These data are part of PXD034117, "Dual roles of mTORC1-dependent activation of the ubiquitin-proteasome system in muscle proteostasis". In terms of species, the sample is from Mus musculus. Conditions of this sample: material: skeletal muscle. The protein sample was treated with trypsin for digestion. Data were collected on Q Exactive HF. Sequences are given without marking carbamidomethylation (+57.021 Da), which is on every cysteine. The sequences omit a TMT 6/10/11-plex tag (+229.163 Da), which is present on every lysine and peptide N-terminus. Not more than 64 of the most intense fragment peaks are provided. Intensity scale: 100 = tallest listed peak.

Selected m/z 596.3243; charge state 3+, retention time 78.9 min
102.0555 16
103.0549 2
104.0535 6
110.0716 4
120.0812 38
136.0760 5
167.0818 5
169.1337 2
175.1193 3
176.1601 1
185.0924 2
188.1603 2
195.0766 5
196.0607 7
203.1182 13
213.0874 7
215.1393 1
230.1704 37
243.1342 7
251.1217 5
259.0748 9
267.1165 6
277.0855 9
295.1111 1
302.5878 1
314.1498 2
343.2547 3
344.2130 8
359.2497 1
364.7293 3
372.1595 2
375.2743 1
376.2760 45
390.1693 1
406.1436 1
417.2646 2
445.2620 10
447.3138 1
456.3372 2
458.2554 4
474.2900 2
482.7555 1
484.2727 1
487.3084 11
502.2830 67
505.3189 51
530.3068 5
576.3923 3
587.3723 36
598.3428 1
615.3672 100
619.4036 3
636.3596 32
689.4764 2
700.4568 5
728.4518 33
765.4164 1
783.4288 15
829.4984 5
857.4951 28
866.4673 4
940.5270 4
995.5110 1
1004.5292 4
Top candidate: NTGIIEM(+15.99)FMEK, 99%
Mods: oxidation on M7
Elemental formula: C73[13C]8H133N15[15N]2O23S2
Bond coverage: 10 of 10
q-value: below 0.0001
Protein match: Myomesin-1 (Myom1, Q62234)
Organism: Mus musculus
Observed mass: 1785.951 Da
Order not fixed by the main ion series: none
Annotation: 102.0555 -> immonium E; 104.0535 -> immonium M; 120.0812 -> immonium F; 215.1393 -> int. IE-CO; 230.1704 -> cleaved tag; 243.1342 -> int. IE; 259.0748 -> int. EM(+15.99)-H2O; 267.1165 -> int. M(+15.99)F-CO; 277.0855 -> int. EM(+15.99); 295.1111 -> int. M(+15.99)F; 344.2130 -> b1; 359.2497 -> y1-NH3; 372.1595 -> int. IEM(+15.99)-H2O; 376.2760 -> y1; 390.1693 -> int. IEM(+15.99); 417.2646 -> a2; 445.2620 -> b2; 474.2900 -> a3; 484.2727 -> b3-H2O; 487.3084 -> y2-H2O; 502.2830 -> b3; 505.3189 -> y2; 587.3723 -> a4; 598.3428 -> b4-NH3; 615.3672 -> b4; 636.3596 -> y3; 700.4568 -> a5; 728.4518 -> b5; 765.4164 -> y4-H2O; 783.4288 -> y4; 829.4984 -> a6; 857.4951 -> b6; 866.4673 -> y5-CH4SO; 940.5270 -> b7-CH4SO; 995.5110 -> y6-CH4SO; 1004.5292 -> b7